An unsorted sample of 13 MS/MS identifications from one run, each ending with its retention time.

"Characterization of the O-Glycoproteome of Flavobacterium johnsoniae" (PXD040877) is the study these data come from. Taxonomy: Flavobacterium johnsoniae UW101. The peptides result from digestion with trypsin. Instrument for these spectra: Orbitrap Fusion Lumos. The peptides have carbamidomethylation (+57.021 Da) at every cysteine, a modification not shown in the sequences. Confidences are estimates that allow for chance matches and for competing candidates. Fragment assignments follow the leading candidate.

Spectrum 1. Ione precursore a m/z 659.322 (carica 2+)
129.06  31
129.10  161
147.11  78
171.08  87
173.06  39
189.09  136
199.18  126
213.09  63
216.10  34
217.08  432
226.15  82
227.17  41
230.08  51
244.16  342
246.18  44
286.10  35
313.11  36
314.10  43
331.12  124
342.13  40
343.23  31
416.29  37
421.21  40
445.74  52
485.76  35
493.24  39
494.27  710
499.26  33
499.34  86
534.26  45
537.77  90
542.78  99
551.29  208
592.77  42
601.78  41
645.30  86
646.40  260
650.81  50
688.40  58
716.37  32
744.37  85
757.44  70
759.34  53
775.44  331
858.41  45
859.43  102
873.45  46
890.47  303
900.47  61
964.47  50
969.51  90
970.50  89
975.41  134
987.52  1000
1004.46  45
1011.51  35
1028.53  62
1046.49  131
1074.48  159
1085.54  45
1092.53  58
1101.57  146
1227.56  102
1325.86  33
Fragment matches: 147.11 [y1 +K], 244.16 [y2 +P], 343.23 [y3 +V], 499.34 [y4 +R], 646.40 [y5 +F], 775.44 [y6 +E], 890.47 [y7 +D], 445.74 [y7^2], 987.52 [y8 +P], 494.27 [y8^2], 1101.57 [y9 +N], 551.29 [y9^2], 217.08 [b2 +TD], 331.12 [b3 +N], 975.41 [b8], 1074.48 [b9 +V], 129.10 [y1-H2O], 226.15 [y2-H2O], 757.44 [y6-H2O], 873.45 [y7-NH3], 969.51 [y8-H2O], 970.50 [y8-NH3], 542.78 [y9-NH3^2], 313.11 [b3-H2O], 314.10 [b3-NH3], 189.09 [a2], 1046.49 [a9], 650.81 [parent-NH3^2], 213.09 [internal-PD], 230.08 [internal-DN], 342.13 [internal-PDE], 645.30 [internal-PDEFR], 744.37 [internal-PDEFRV]
Proposed peptide: TDNPDEFRVPK [very strong]
Looks chimeric with: IIQEM[Oxidation]SNAGIVK, charge 2, m/z 659.85; its peaks: 227.17 [b2], 246.18 [y2], 416.29 [y4], 688.40 [y7], 964.47 [y9], 1092.53 [y10]
tR = 27.3 min

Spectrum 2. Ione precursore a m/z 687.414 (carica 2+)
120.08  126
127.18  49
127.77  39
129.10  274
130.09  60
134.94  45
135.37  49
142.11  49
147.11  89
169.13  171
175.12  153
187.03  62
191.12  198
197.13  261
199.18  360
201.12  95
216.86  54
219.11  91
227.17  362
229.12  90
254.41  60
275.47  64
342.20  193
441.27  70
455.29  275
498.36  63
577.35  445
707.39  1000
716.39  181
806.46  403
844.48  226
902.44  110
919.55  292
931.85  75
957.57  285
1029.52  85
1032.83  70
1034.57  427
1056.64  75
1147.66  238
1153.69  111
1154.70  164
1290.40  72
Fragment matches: 175.12 [y1 +R], 707.39 [y6], 806.46 [y7 +V], 919.55 [y8 +I], 1034.57 [y9 +D], 1147.66 [y10 +I], 227.17 [b2 +LL], 455.29 [b4 +ID], 199.18 [a2], 169.13 [internal-VP-CO], 197.13 [internal-VP], 201.12 [internal-ID-CO], 229.12 [internal-ID], 342.20 [internal-LID], 441.27 [internal-IDIV]
Proposed peptide: LLIDIVPNHIAR [very strong]
Looks chimeric with: AFPVIKDLVVDR, charge 2, m/z 686.40; its peaks: 219.11 [b2], 716.39 [y6], 844.48 [y7], 957.57 [y8], 1056.64 [y9], 1153.69 [y10]
tR = 40.0 min

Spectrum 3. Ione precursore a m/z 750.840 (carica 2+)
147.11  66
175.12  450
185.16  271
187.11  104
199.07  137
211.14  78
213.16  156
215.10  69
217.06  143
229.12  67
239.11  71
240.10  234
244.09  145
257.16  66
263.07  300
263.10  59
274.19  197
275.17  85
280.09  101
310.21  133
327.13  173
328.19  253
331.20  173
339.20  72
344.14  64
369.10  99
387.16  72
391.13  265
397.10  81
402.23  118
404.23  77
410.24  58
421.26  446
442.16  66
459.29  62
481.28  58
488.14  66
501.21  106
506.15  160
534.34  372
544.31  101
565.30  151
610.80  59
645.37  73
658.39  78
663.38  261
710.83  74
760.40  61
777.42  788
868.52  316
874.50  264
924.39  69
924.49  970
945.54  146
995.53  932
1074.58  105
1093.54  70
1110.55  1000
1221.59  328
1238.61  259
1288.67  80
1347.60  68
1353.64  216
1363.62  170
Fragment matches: 175.12 [y1 +R], 274.19 [y2 +V], 421.26 [y3 +F], 534.34 [y4 +I], 663.38 [y5 +E], 777.42 [y6 +N], 924.49 [y7 +F], 995.53 [y8 +A], 1110.55 [y9 +D], 1238.61 [y10 +Q], 1353.64 [y11 +D], 263.07 [b2 +M[Oxidation]D], 391.13 [b3 +Q], 506.15 [b4 +D], 257.16 [y2-NH3], 404.23 [y3-NH3], 645.37 [y5-H2O], 760.40 [y6-NH3], 1093.54 [y9-NH3], 1221.59 [y10-NH3], 610.80 [y10-H2O^2], 199.07 [b2-CH4SO], 327.13 [b3-CH4SO], 442.16 [b4-CH4SO], 488.14 [b4-H2O], 244.09 [internal-DQ]
Proposed peptide: M[Oxidation]DQDAFNEIFVR [very strong]
Looks chimeric with: VLDVEAPLVYAPSK, charge 2, m/z 750.92; its peaks: 147.11 [y1], 213.16 [b2], 328.19 [b3], 331.20 [y3], 402.23 [y4], 565.30 [y5], 874.50 [y8], 945.54 [y9], 1074.58 [y10], 1288.67 [y12]
tR = 43.4 min

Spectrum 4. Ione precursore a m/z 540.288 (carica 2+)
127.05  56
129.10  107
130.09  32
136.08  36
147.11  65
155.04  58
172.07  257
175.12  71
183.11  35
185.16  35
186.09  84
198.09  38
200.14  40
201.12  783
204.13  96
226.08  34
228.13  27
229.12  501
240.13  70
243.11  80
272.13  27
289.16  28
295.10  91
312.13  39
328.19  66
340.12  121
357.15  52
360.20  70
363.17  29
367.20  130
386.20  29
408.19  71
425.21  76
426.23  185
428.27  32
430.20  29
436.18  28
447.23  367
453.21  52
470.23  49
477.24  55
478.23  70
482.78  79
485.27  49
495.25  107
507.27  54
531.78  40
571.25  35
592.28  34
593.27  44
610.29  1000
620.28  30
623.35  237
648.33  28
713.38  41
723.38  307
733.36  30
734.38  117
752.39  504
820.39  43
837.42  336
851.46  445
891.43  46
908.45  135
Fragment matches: 147.11 [y1 +K], 204.13 [y2 +G], 367.20 [y3 +Y], 495.25 [y4 +Q], 623.35 [y5 +K], 752.39 [y6 +E], 851.46 [y7 +V], 426.23 [y7^2], 482.78 [y8^2 +L], 229.12 [b2 +DL], 328.19 [b3 +V], 713.38 [b6 +EKQ], 129.10 [y1-H2O], 130.09 [y1-NH3], 477.24 [y4-H2O], 478.23 [y4-NH3], 734.38 [y6-H2O], 201.12 [a2], 531.78 [parent-NH3^2], 386.20 [internal-EKQ], 485.27 [internal-VEKQ], 136.08 [Y immonium]
Proposed peptide: DLVEKQYGK [very strong]
tR = 22.5 min

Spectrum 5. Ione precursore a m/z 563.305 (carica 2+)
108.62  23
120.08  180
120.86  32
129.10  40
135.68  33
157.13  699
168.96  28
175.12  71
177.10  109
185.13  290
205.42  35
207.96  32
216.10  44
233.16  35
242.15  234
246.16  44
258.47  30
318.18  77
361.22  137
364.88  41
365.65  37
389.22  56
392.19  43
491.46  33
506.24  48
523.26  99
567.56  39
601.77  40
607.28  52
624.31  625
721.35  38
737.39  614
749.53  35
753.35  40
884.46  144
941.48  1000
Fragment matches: 175.12 [y1 +R], 246.16 [y2 +A], 523.26 [y4 +NY], 624.31 [y5 +T], 737.39 [y6 +I], 884.46 [y7 +F], 941.48 [y8 +G], 185.13 [b2 +AL], 242.15 [b3 +G], 389.22 [b4 +F], 392.19 [y3-NH3], 506.24 [y4-NH3], 607.28 [y5-NH3], 157.13 [a2], 361.22 [a4], 216.10 [internal-TN], 318.18 [internal-LGF], 120.08 [F immonium]
Proposed peptide: ALGFITNYAR [very strong]
tR = 38.1 min

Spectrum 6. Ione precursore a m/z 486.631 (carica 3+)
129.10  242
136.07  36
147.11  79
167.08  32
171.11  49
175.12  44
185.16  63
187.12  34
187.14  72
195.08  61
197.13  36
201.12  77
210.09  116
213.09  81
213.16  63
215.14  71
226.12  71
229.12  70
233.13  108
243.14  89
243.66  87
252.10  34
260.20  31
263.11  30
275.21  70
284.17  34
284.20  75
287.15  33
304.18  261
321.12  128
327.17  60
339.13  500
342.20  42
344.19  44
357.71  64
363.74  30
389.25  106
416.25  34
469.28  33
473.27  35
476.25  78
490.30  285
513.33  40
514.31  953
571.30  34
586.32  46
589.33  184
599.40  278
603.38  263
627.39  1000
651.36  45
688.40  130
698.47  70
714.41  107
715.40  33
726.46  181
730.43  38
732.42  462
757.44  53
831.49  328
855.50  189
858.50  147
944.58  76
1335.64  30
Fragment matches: 147.11 [y1 +K], 275.21 [y2 +K], 389.25 [y3 +N], 490.30 [y4 +T], 603.38 [y5 +I], 732.42 [y6 +E], 831.49 [y7 +V], 416.25 [y7^2], 944.58 [y8 +I], 304.18 [b2 +RF], 514.31 [b4 +PI], 627.39 [b5 +I], 726.46 [b6 +V], 363.74 [b6^2], 855.50 [b7 +E], 129.10 [y1-H2O], 473.27 [y4-NH3], 714.41 [y6-H2O], 357.71 [y6-H2O^2], 287.15 [b2-NH3], 599.40 [a5], 698.47 [a6], 185.16 [internal-IV-CO], 187.14 [internal-IT-CO], 197.13 [internal-IT-H2O], 201.12 [internal-VE-CO], 213.16 [internal-IV], 215.14 [internal-IT], 229.12 [internal-VE], 243.14 [internal-NK], 342.20 [internal-IVE], 344.19 [internal-TNK]
Proposed peptide: RFPIIVEITNKK [very strong]
Looks chimeric with: IGLVLSGGGAK, charge 2, m/z 486.30; its peaks: 171.11 [b2], 284.20 [b3], 476.25 [y6], 589.33 [y7], 688.40 [y8], 858.50 [y10]
tR = 32.5 min

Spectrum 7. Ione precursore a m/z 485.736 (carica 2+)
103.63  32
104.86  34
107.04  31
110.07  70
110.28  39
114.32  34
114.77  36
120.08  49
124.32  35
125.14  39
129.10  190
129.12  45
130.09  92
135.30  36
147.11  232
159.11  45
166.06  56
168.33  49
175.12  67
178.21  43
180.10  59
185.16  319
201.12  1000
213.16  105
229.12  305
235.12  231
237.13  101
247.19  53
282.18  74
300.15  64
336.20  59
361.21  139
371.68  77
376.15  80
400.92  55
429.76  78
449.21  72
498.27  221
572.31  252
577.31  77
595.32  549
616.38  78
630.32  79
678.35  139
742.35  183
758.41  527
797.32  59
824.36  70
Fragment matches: 147.11 [y1 +K], 361.21 [y3 +VD], 498.27 [y4 +H], 595.32 [y5 +P], 742.35 [y6 +M[Oxidation]], 371.68 [y6^2], 229.12 [b2 +DI], 376.15 [b3 +M[Oxidation]], 824.36 [b7], 129.10 [y1-H2O], 130.09 [y1-NH3], 577.31 [y5-H2O], 678.35 [y6-CH4SO], 201.12 [a2], 235.12 [internal-PH], 237.13 [internal-HV], 449.21 [internal-PHVD], 110.07 [H immonium]
Proposed peptide: DIM[Oxidation]PHVDK [very strong]
tR = 21.5 min

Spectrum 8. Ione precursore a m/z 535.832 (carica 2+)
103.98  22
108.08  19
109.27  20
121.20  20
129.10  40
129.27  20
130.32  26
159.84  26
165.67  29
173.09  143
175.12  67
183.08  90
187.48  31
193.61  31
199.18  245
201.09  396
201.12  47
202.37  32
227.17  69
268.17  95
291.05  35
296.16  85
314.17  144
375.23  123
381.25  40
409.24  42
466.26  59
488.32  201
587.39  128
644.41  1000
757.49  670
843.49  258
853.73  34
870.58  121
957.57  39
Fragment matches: 175.12 [y1 +R], 375.23 [y3 +SL], 488.32 [y4 +I], 587.39 [y5 +V], 644.41 [y6 +G], 757.49 [y7 +L], 870.58 [y8 +I], 201.09 [b2 +EA], 314.17 [b3 +I], 183.08 [b2-H2O], 296.16 [b3-H2O], 409.24 [b4-H2O], 466.26 [b5-H2O], 173.09 [a2], 199.18 [internal-IL-CO], 201.12 [internal-IS], 227.17 [internal-IL]
Proposed peptide: EAILGVISLR [very strong]
tR = 45.7 min

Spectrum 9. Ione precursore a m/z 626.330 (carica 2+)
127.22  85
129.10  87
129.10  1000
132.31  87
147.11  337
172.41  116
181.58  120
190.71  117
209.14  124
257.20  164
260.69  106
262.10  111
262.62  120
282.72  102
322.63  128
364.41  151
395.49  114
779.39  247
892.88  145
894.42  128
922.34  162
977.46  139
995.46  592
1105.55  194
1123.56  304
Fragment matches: 147.11 [y1 +K], 779.39 [y6], 894.42 [y7 +D], 995.46 [y8 +T], 1123.56 [y9 +K], 257.20 [b2 +KK], 1105.55 [b9], 129.10 [y1-H2O], 977.46 [y8-H2O]
Proposed peptide: KKTDFENLEK [very strong]
tR = 22.1 min

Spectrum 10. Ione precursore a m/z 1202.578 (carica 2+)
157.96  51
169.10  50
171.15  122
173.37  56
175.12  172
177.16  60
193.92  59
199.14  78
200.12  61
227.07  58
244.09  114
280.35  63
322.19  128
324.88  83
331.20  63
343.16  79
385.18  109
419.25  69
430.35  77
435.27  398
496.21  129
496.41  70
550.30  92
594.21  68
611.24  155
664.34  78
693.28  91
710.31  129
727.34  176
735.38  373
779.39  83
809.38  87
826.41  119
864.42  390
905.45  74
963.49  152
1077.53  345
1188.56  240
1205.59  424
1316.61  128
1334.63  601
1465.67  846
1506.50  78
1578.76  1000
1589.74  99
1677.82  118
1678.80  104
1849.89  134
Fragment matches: 175.12 [y1 +R], 322.19 [y2 +F], 435.27 [y3 +I], 550.30 [y4 +D], 664.34 [y5 +N], 735.38 [y6 +A], 864.42 [y7 +E], 963.49 [y8 +V], 1077.53 [y9 +N], 1205.59 [y10 +Q], 1334.63 [y11 +E], 1465.67 [y12 +M], 1578.76 [y13 +L], 1677.82 [y14 +V], 199.14 [b2 +VV], 727.34 [b7], 826.41 [b8 +V], 1188.56 [y10-NH3], 1316.61 [y11-H2O], 710.31 [b7-NH3], 809.38 [b8-NH3], 171.15 [a2], 244.09 [internal-DQ], 343.16 [internal-VDQ], 385.18 [internal-NGNV]
Proposed peptide: VVDQNGNVLMEQNVEANDIFR [very strong]
tR = 44.6 min

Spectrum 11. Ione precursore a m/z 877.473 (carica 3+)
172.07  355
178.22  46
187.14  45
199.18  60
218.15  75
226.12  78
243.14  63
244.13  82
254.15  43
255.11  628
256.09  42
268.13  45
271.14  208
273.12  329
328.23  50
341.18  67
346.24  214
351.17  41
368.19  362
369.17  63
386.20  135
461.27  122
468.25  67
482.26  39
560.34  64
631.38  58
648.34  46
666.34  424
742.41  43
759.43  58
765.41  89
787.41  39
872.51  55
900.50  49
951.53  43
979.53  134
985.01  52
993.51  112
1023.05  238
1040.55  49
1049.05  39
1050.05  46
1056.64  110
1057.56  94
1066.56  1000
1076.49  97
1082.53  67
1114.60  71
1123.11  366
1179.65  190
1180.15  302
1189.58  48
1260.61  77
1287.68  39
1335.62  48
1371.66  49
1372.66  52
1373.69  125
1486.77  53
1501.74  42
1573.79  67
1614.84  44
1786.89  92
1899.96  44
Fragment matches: 218.15 [y2 +AK], 346.24 [y3 +K], 461.27 [y4 +D], 560.34 [y5 +V], 631.38 [y6 +A], 759.43 [y7 +Q], 872.51 [y8 +I], 1056.64 [y10 +AL], 900.50 [y17^2], 979.53 [y19^2 +GT], 1023.05 [y20^2 +S], 1066.56 [y21^2 +S], 1123.11 [y22^2 +I], 1179.65 [y23^2 +L], 172.07 [b2 +NG], 273.12 [b3 +T], 386.20 [b4 +L], 328.23 [y3-H2O], 742.41 [y7-NH3], 1057.56 [y21-H2O^2], 1114.60 [y22-NH3^2], 255.11 [b3-H2O], 256.09 [b3-NH3], 368.19 [b4-H2O], 369.17 [b4-NH3], 482.26 [b5-NH3], 244.13 [internal-DK], 1180.15 [y23^2 isotope]
Proposed peptide: NGTLISSGTGQTSRVDALIQAVDKAK [very strong]
tR = 39.9 min

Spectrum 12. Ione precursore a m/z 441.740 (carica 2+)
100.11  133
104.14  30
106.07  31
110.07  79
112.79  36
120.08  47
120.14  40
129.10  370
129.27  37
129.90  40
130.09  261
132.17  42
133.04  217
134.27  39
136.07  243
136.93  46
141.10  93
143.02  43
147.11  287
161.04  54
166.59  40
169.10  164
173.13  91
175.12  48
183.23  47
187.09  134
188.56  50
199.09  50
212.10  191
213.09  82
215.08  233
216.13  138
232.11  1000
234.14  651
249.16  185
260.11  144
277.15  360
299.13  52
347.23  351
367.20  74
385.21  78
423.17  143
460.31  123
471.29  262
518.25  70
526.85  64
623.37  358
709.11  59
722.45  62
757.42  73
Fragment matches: 147.11 [y1 +K], 234.14 [y2 +S], 347.23 [y3 +I], 460.31 [y4 +L], 623.37 [y5 +Y], 722.45 [y6 +V], 260.11 [b2 +CV], 423.17 [b3 +Y], 129.10 [y1-H2O], 130.09 [y1-NH3], 216.13 [y2-H2O], 518.25 [b4-H2O], 133.04 [a1], 232.11 [a2], 249.16 [internal-YL-CO], 277.15 [internal-YL], 136.07 [Y immonium]
Proposed peptide: CVYLISK [very strong]
tR = 30.1 min

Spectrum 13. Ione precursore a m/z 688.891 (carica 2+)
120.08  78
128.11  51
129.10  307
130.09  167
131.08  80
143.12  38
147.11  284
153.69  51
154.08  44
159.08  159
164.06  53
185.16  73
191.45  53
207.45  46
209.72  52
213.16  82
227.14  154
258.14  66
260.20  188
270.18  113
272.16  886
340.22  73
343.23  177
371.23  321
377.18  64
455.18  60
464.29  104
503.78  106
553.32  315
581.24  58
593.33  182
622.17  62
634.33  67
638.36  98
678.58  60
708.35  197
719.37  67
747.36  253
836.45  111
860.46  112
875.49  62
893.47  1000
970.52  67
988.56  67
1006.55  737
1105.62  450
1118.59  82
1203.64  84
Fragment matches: 147.11 [y1 +K], 260.20 [y2 +L], 464.29 [y4 +GF], 593.33 [y5 +E], 708.35 [y6 +D], 836.45 [y7 +K], 893.47 [y8 +G], 1006.55 [y9 +L], 503.78 [y9^2], 1105.62 [y10 +V], 553.32 [y10^2], 638.36 [y12^2 +GI], 159.08 [b2 +TG], 272.16 [b3 +I], 371.23 [b4 +V], 970.52 [b10], 129.10 [y1-H2O], 130.09 [y1-NH3], 131.08 [a2], 343.23 [a4], 185.16 [internal-IV-CO], 213.16 [internal-IV], 270.18 [internal-GIV], 120.08 [F immonium]
Proposed peptide: TGIVLGKDEGFLK [very strong]
tR = 34.9 min